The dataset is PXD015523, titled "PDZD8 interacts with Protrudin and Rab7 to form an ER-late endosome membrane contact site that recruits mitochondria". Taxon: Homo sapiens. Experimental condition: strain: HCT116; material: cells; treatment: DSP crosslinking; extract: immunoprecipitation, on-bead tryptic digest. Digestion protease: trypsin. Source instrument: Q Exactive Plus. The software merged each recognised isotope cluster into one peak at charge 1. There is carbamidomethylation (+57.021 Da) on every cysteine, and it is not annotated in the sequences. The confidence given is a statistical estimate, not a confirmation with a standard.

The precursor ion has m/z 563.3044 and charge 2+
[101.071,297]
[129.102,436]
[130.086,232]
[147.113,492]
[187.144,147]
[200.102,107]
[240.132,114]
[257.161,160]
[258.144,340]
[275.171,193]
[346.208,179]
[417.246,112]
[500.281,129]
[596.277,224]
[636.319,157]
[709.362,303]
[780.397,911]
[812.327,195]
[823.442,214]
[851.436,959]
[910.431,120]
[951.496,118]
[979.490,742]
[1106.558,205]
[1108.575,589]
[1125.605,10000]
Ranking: {"[Gln->pyro-Glu]-QRQAELAAQK": 0.99}
Modified residues: cyclisation to pyroglutamate on the N-terminus
Monoisotopic mass: 1124.5938 Da
Precursor error: +0.4 ppm
Explained intensity: 90%
Organism: Homo sapiens
Peak identities:
[101.071,297] (imm Q)
[129.102,436] (y1-H2O)
[130.086,232] (y1-NH3)
[147.113,492] (y1)
[187.144,147] (?)
[200.102,107] (?)
[240.132,114] (?)
[257.161,160] (y2-H2O)
[258.144,340] (y2-NH3)
[275.171,193] (y2)
[346.208,179] (y3)
[417.246,112] (y4)
[500.281,129] (?)
[596.277,224] (b5)
[636.319,157] (?)
[709.362,303] (b6)
[780.397,911] (b7)
[812.327,195] (?)
[823.442,214] (a8)
[851.436,959] (b8)
[910.431,120] (?)
[951.496,118] (a9)
[979.490,742] (b9)
[1106.558,205] (?)
[1108.575,589] (?)
[1125.605,10000] (prec)